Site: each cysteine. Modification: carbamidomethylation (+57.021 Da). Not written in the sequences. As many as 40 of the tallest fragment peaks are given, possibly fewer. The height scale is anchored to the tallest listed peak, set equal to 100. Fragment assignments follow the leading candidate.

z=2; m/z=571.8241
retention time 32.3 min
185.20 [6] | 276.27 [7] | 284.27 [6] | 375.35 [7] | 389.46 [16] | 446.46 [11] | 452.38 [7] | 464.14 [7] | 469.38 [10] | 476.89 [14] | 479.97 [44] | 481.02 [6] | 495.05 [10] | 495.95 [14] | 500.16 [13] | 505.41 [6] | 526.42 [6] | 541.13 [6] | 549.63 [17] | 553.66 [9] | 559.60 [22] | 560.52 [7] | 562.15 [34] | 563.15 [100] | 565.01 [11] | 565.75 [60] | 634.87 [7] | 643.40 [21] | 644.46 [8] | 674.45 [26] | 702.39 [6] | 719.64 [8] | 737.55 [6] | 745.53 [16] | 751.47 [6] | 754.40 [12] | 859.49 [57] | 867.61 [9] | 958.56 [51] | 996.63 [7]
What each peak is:
- y2, 276.27
- y3, 389.46
- y5, 559.60
- y6, 674.45
- y7, 745.53
- y8, 859.49
- y9, 958.56
- y9^2, 479.97
- b2, 185.20
- b3, 284.27
- b5, 469.38
- b8, 754.40
- b9, 867.61
- b10, 996.63
- b5-17, 452.38
- b8-17, 737.55
- p-18^2, 563.15
- y5 iso1, 560.52
Match: ALVNADGIIEK - very high, 99%
Formula: C50H87N13O17
Theoretical neutral mass: 1141.6343 Da
Precursor error: -0.6 ppm
Explained intensity: 59%
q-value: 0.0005

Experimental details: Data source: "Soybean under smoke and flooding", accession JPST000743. The study asks how plant-derived smoke affects early growth of soybean and its tolerance to flooding. Soybean seedlings were treated with 2000 ppm plant-derived smoke or left untreated, with or without flooding stress, and roots including hypocotyl were analysed by gel-free/label-free proteomics and metabolomics. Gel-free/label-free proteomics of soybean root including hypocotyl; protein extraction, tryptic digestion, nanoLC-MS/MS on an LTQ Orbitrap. Experimental condition: organism: Glycine max. enzyme=trypsin. The experiment used LTQ Orbitrap as its mass spectrometer. Fragment tolerance: 0.5 m/z.